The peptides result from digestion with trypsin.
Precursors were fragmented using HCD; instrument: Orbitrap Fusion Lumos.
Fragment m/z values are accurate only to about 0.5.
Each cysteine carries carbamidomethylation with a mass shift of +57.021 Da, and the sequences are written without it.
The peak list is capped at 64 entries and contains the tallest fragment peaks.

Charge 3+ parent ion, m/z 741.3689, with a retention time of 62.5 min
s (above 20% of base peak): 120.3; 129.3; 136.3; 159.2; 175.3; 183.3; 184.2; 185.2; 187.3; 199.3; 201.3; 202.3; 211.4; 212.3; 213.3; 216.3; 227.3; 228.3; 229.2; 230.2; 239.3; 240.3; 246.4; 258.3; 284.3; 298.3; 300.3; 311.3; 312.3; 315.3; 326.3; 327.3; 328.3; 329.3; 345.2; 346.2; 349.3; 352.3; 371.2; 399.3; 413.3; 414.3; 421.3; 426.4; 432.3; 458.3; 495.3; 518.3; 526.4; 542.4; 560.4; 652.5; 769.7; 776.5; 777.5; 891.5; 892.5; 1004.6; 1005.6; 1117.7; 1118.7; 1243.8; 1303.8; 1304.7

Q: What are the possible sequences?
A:
1) NDDLLNSFWLLDSEKGEAR (0.90)

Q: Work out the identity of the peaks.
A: 120.3 imm F, 159.2 imm W, 175.3 y1, 202.3 a2, 230.2 b2, 246.4 y2, 345.2 b3, 432.3 y4, 458.3 b4, 542.4 y5-H2O, 560.4 y5, 652.5 y11++, 769.7 y13++, 776.5 y7, 777.5 y7 13C, 891.5 y8, 892.5 y8 13C, 1004.6 y9, 1005.6 y9 13C, 1117.7 y10, 1118.7 y10 13C, 1303.8 y11, 1304.7 y11 13C